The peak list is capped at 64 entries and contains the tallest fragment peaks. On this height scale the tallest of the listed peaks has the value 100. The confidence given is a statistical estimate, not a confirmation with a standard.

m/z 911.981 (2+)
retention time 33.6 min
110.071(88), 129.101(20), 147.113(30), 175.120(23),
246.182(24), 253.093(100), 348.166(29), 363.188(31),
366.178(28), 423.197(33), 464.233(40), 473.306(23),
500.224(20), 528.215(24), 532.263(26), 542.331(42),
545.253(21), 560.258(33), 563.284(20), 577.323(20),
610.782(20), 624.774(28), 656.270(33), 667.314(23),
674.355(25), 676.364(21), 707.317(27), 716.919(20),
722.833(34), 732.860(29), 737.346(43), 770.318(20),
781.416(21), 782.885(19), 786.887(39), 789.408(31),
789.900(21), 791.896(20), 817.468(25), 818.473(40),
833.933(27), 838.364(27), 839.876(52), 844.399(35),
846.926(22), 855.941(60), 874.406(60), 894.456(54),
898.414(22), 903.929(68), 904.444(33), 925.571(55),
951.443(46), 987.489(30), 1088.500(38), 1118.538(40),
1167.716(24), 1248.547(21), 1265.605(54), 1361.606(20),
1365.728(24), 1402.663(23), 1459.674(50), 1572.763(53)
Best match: FDQHQNKPEILNLVK, probability 90%
Mods: none | Molecular formula: C82H131N23O24 | Calculated monoisotopic mass: 1821.9737 Da | Matched intensity: 22% | Cleavages seen: 9 of 14 | From protein: Collagen alpha-3(VI) chain (COL6A3, E1BB91) | Protein positions: 889-903 | Organism: Bos taurus | Stretches of unproven order: F1-Q3, P8-L11
Explained peaks: 110.071 Imm-H, 129.101 y1-H2O, 147.113 y1, 246.182 y2, 473.306 y4, 500.224 a4, 528.215 b4, 610.782 b10-NH3²⁺, 656.270 b5, 716.919 y12²⁺, 732.860 b12²⁺, 770.318 b6, 789.408 b13²⁺, 898.414 b7, 925.571 y8, 1167.716 y10

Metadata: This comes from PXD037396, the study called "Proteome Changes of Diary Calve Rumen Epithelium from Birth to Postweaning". The sample originates from Bos taurus. Recorded for this sample: strain: Holstein; material: rumen epithelium. Enzyme used for proteolysis: trypsin. Tandem mass spectra were obtained on Q Exactive HF by means of HCD fragmentation.